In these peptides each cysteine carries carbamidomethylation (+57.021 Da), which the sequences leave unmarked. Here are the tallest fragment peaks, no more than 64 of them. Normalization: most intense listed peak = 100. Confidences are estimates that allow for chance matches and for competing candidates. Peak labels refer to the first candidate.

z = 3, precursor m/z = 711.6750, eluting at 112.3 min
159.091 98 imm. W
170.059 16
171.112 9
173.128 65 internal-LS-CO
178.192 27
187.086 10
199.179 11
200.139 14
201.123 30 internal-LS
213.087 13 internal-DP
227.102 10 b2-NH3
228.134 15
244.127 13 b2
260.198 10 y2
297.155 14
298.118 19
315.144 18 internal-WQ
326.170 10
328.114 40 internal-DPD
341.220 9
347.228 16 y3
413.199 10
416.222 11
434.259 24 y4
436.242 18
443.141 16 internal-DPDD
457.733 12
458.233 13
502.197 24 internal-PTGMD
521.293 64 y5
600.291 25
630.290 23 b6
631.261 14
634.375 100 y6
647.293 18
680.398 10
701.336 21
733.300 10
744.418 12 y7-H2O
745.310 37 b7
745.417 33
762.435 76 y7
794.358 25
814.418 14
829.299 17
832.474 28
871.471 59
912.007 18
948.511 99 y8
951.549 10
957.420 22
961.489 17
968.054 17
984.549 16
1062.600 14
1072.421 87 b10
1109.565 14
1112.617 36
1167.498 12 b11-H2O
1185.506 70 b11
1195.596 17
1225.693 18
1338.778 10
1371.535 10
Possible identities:
  KDPTGMDPDDIWQLSSSLK (confidence 99%)
Mods: none; Calculated mass: 2132.0096 Da; Error: -3.0 ppm; Bond coverage: 11 of 18; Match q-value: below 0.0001; Taxon: Homo sapiens; Observed mass: 2132.003 Da; Stretches of unproven order: K1-D2, P3-M6, P8-D10, L18-K19

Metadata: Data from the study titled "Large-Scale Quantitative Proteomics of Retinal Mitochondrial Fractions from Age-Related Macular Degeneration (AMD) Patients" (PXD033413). Species sampled: Homo sapiens. The digesting enzyme was trypsin. Mass spectrometer: Orbitrap Fusion Lumos.